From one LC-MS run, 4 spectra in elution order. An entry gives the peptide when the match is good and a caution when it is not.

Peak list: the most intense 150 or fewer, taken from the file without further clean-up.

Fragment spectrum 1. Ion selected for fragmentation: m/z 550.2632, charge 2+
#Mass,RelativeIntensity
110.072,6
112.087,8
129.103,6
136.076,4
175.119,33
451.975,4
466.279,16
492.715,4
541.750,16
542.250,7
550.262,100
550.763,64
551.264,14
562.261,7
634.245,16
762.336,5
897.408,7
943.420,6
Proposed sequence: VGPENDKYR with a sodium ion in place of a proton (+21.982 Da) (unlocalised)
Conf.: probable, 90%
Protein: Fibrinogen gamma chain (FGG, F6W2Y1)
Position in protein: 300-308
Fragment matches: 550.26 parent++, 550.76 parent++ M+1, 175.12 y(1)+, 541.75 parent-NH3++, 634.25 b(6)+, 466.28 y(3)+, 551.26 parent++ M+2, 112.09 imm R-NH3, 542.25 parent-NH3++ M+1, 129.10 a(2)+, 943.42 y(7)+, 762.34 b(7)+, 136.08 imm Y

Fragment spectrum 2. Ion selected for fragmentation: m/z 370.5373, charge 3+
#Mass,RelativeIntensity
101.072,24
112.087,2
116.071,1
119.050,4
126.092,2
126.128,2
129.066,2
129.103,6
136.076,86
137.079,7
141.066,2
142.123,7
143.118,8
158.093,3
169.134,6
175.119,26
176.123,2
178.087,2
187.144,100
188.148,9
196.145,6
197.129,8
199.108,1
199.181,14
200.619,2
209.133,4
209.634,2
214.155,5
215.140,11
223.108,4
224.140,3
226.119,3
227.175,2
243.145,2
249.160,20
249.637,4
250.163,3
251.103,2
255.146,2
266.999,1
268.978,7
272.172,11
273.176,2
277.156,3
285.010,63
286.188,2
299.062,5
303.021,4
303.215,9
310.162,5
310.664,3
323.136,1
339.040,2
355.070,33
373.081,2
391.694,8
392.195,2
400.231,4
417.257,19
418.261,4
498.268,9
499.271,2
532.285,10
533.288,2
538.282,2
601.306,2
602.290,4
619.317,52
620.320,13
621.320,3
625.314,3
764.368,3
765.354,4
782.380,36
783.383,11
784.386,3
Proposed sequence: TLIYSN[Deamidated]NKR
Conf.: confident, 99%
Share of listed intensity explained: 68%
Protein: Immmunoglobulin lambda light chain variable region (IGL, A0A0A1E458)
Position in protein: 67-75
Fragment matches: 187.14 a(2)+, 136.08 imm Y, 619.32 y(5)+, 782.38 y(6)+, 175.12 y(1)+, 249.16 internal IY-CO, 417.26 y(3)+, 199.18 internal LI-CO, 620.32 y(5)+ M+1, 215.14 b(2)+, 783.38 y(6)+ M+1, 532.29 y(4)+, 188.15 a(2)+ M+1, 303.22 y(2)+, 391.69 y(6)++, 197.13 b(2)-H2O+, 137.08 imm Y M+1, 310.16 y(5)++, 223.11 internal YS-CO, 400.23 y(3)-NH3+, 765.35 y(6)-NH3+, 602.29 y(5)-NH3+, 209.13 y(3)++, 418.26 y(3)+ M+1, 784.39 y(6)+ M+2, 621.32 y(5)+ M+2, 310.66 y(5)++ M+1, 250.16 internal IY-CO M+1, 764.37 y(6)-H2O+, 158.09 y(1)-NH3+, 277.16 internal IY, 533.29 y(4)+ M+1, 227.18 internal LI, 601.31 y(5)-H2O+, 243.15 internal NK, 392.20 y(6)++ M+1, 251.10 internal YS, 286.19 y(2)-NH3+, 112.09 imm R-NH3, 200.62 y(3)-NH3++, 176.12 y(1)+ M+1, 209.63 y(3)++ M+1

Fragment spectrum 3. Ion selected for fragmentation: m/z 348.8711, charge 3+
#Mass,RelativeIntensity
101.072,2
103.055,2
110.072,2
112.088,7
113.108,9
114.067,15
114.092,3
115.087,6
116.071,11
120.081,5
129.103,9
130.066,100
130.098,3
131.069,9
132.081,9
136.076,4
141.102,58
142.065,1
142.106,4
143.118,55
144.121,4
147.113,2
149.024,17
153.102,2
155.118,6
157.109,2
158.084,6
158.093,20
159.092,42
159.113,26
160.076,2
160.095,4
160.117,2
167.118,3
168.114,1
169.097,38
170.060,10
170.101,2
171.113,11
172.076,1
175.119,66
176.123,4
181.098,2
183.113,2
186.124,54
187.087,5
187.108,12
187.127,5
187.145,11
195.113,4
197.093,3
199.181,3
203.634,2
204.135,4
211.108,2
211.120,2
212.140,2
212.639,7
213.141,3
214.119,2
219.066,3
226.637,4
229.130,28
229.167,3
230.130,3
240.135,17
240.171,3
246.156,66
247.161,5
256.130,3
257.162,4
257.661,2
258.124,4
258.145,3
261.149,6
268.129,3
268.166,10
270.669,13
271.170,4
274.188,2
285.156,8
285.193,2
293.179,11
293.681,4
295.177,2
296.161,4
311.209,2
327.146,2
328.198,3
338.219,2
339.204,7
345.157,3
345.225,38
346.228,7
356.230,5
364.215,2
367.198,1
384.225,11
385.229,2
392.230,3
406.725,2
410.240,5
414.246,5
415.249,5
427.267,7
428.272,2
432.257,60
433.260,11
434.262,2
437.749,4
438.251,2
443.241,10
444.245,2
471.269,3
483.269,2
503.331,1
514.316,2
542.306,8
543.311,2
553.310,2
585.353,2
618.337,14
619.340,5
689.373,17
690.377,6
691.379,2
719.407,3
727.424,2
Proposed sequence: AVK[Carbamidomethyl]AWSVAR
Conf.: probable, 85%
Alternative assignments: [Carbamidomethyl]-AVKAWSVAR (unlikely, 5%)
Share of listed intensity explained: 55%
Protein: Albumin (ALB, P35747)
Position in protein: 233-241
Fragment matches, taking the likeliest candidate: 246.16 y(2)+, 175.12 y(1)+, 432.26 y(4)+, 143.12 a(2)+, 159.09 imm W, 169.10 internal SV-H2O, 345.23 y(3)+, 229.13 y(2)-NH3+, 159.11 internal SV-CO, 158.09 y(1)-NH3+, 240.14 internal SVA-H2O, 689.37 y(6)+, 618.34 y(5)+, 187.11 internal SV, 171.11 b(2)+, 433.26 y(4)+ M+1, 443.24 internal K[Carbamidomethyl]AW, 542.31 internal VK[Carbamidomethyl]AW, 427.27 b(4)+, 346.23 y(3)+ M+1, 112.09 imm R-NH3, 339.20 b(3)-NH3+, 690.38 y(6)+ M+1, 619.34 y(5)+ M+1, 414.25 y(4)-H2O+, 247.16 y(2)+ M+1, 410.24 b(4)-NH3+, 356.23 b(3)+, 144.12 a(2)+ M+1, 437.75 y(7)++, 258.12 internal AW, 257.16 internal K[Carbamidomethyl]A, 176.12 y(1)+ M+1, 160.10 imm W M+1, 258.15 internal SVA, 230.13 internal AW-CO, 229.17 internal K[Carbamidomethyl]A-CO, 328.20 y(3)-NH3+, 345.16 internal AWS, 543.31 internal VK[Carbamidomethyl]AW M+1, 157.11 y(1)-H2O+, 285.19 internal VK[Carbamidomethyl], 170.10 internal SV-H2O M+1, 338.22 b(3)-H2O+, 438.25 y(7)++ M+1, 160.12 internal SV-CO M+1, 444.25 internal K[Carbamidomethyl]AW M+1, 428.27 b(4)+ M+1, 434.26 y(4)+ M+2, 153.10 b(2)-H2O+, 327.15 internal AWS-H2O, 691.38 y(6)+ M+2

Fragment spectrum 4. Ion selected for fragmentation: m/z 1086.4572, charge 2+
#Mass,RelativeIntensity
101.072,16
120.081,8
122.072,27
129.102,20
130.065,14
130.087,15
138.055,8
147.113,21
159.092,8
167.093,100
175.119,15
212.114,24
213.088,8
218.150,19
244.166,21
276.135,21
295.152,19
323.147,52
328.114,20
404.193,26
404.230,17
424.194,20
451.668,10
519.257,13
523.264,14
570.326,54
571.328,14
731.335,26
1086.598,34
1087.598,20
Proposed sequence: [Carbamidomethyl]-HQTVEQNTDGC[Carbamidomethyl]NPDDWAK
Conf.: unlikely, 25%
Alternative assignments: H[Carbamidomethyl]QTVEQNTDGC[Carbamidomethyl]NPDDWAK (unlikely, 15%); something unlisted (possible, 60%)
Fragment matches, taking the likeliest candidate: 167.09 a(1)+, 323.15 b(2)+, 731.34 y(6)+, 147.11 y(1)+, 328.11 internal PDD, 129.10 y(1)-H2O+, 424.19 b(3)+, 218.15 y(2)+, 295.15 a(2)+, 404.23 y(3)+, 101.07 imm Q, 130.09 y(1)-NH3+, 523.26 b(4)+, 519.26 y(4)+, 159.09 imm W, 213.09 internal PD

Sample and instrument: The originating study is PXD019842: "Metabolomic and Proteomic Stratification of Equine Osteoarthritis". Material from Equus caballus was analysed. Recorded for this sample: material: synovial fluid; extract: native (no depletion). Proteins were proteolysed with trypsin. Mass spectrometer: Q Exactive.